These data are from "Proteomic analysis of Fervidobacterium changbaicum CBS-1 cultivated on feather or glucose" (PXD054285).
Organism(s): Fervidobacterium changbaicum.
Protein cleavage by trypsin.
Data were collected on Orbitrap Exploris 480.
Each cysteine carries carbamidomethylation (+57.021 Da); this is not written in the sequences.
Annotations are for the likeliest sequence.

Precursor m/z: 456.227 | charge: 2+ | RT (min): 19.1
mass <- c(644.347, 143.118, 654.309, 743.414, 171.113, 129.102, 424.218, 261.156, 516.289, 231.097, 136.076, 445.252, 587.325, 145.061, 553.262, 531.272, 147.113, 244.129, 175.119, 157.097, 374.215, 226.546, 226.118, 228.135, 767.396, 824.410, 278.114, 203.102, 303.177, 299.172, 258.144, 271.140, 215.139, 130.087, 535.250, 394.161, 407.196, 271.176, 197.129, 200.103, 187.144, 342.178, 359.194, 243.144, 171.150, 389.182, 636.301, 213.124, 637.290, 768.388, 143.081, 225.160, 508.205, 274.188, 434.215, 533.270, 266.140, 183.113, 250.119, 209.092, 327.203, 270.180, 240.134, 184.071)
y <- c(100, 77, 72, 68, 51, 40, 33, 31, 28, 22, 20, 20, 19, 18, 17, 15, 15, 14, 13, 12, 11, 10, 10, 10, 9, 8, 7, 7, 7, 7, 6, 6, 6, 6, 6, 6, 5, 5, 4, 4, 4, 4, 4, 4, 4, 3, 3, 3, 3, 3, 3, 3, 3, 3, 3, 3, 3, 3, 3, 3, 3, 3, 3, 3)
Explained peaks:
y1-H2O	129.102
y1-NH3	130.087
Y immonium	136.076
b2	145.061
y1	147.113
b3-H2O	240.134
y2-H2O	243.144
y2-NH3	244.129
b3	258.144
y2	261.156
b4	359.194
internal TEY	394.161
y3-NH3	407.196
y3	424.218
internal TEYN	508.205
y4-H2O	535.250
y4	553.262
y5-H2O	636.301
y5	654.309
y6	767.396
y7	824.410
Sequence: SGITEYNK (almost certain)
Modified residues: none
Theoretical neutral mass: 910.4396 Da
Intensity explained: 36%
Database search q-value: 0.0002
Protein match: S41 family peptidase (CBS1_07270, A0ABX5QTT9)
Residues: 191-198
Species: Fervidobacterium changbaicum
Neutral mass: 910.439 Da
Order not shown by the fragments: none